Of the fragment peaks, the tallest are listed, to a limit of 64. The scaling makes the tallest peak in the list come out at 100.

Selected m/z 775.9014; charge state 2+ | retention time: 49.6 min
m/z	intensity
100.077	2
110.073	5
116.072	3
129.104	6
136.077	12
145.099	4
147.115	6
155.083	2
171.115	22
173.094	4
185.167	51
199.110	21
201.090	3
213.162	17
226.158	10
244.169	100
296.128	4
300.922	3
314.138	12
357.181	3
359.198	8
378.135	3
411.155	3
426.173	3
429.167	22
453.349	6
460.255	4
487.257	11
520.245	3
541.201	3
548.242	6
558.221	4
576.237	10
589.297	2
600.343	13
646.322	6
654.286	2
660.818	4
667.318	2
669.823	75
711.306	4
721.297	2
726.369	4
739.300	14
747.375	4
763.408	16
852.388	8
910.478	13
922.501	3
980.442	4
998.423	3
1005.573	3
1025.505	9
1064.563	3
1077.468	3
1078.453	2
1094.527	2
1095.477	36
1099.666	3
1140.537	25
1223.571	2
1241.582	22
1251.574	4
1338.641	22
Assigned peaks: 147.115 is y1+, 244.169 is y2+, 359.198 is y3+, 487.257 is y4+, 600.343 is y5+, 763.408 is y6+, 910.478 is y7+, 1025.505 is y8+, 1140.537 is y9+, 1241.582 is y10+, 1338.641 is y11+, 669.823 is y11++, 213.162 is b2+, 129.104 is y1-H2O+, 226.158 is y2-H2O+, 1223.571 is y10-H2O+, 660.818 is y11-H2O++, 185.167 is a2+, 171.115 is int. PT-CO, 199.110 is int. PT, 296.128 is int. PTD-H2O, 314.138 is int. PTD, 357.181 is int. IQD, 378.135 is int. DDF, 426.173 is int. DFY, 429.167 is int. PTDD, 520.245 is int. YIQD, 541.201 is int. DDFY, 576.237 is int. PTDDF, 739.300 is int. PTDDFY, 136.077 is Y immonium
Top candidate: LVPTDDFYIQDPK
Est. probability: 99%
Modified residues: none
Chemical formula: C72H107N15O23
Calculated monoisotopic mass: 1549.7664 Da
Error: +14.1 ppm
Cleavages seen: 11 of 12
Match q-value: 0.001
Order taken from the database: L1-V2

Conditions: The sample: material: bacterial cells; medium: meat simulation medium; time: exponential growth phase. Digest: trypsin. Acquired on Q Exactive HF-X with HCD.